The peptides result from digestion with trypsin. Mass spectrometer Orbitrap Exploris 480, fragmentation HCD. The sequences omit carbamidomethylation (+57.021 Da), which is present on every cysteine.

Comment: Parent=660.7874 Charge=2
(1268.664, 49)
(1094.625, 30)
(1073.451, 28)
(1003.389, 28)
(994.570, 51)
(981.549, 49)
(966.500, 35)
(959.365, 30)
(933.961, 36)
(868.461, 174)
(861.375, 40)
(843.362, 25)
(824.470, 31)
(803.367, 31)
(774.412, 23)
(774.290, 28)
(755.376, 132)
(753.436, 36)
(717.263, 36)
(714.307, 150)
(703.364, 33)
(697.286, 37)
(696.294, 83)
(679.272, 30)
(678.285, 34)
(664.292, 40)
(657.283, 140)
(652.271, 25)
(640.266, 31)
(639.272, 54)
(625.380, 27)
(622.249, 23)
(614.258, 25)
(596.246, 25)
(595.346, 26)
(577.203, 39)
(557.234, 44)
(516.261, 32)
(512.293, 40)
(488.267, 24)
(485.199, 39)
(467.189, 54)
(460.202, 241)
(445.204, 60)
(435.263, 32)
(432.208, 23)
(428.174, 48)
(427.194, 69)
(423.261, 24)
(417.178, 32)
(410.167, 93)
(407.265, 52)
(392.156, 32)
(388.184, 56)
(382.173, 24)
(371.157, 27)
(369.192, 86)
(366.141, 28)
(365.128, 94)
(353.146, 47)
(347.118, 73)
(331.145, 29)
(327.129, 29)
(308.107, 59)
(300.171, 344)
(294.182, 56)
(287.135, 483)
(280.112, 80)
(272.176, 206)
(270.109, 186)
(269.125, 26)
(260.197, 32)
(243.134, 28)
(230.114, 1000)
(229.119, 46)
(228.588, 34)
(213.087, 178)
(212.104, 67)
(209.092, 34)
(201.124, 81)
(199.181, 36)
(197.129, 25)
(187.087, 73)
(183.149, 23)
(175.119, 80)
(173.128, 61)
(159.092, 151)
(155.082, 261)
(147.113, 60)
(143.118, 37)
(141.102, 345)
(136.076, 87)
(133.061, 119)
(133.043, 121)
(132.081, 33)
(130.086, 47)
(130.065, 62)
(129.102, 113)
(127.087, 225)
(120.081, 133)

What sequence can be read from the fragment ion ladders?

For the precursor at m/z 660.7874 in charge state 2+, the neutral mass is 1319.560 Da.

For the y series, read from the C-terminus and start from water plus a proton (19.018):
y1 133.061: +114.043 = N
y2 230.114: +97.053 = P
y3 287.135: +57.021 = G
y4 388.184: +101.049 = T
y5 445.204: +57.020 = G
y7 657.283: +212.079 = a gap consistent with D + P
y8 714.307: +57.024 = G
y9 861.375: +147.068 = F
Final y -> MH+: 459.19 = an unassigned stretch

b-ion ladder, read starting at the N-terminus, from a single proton (1.007):
b2 300.171: +299.164 = a gap consistent with L/I + W
b3 460.202: +160.031 = C(+57.02)
b5 664.292: +204.090 = a gap consistent with F + G

Combined: [299.164 Da]CFG[212.079 Da]GTGPN. These steps give only the mass of each gap.

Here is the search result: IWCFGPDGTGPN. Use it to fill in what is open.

299.164: IW, 299.163 by calculation
212.079: PD, 212.080 by calculation
Total: 1319.560 Da calculated, 1319.560 Da from the precursor.

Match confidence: 99%
Identified fragments: y1 = 133.061 | y2 = 230.114 | y3 = 287.135 | y4 = 388.184 | y5 = 445.204 | y7 = 657.283 | y8 = 714.307 | y9 = 861.375 | b2 = 300.171 | b3 = 460.202 | b5 = 664.292 | y2-H2O = 212.104 | y2-NH3 = 213.087 | y3-H2O = 269.125 | y3-NH3 = 270.109 | y4-NH3 = 371.157 | y5-H2O = 427.194 | y5-NH3 = 428.174 | y7-H2O = 639.272 | y8-H2O = 696.294 | y8-NH3 = 697.286 | y9-H2O = 843.362 | y10-H2O = 1003.389 | b10-H2O = 1073.451 | a2 = 272.176 | a3 = 432.208 | precursor-NH3²⁺ = 652.271 | int GP-CO = 127.087 | int GP = 155.082 | int CF-CO = 280.112 | int CF = 308.107 | int GPDG = 327.129 | int WC = 347.118 | int CFG = 365.128 | int FGPD = 417.178 | imm. F = 120.081 | imm. C(cam) = 133.043 | imm. W = 159.092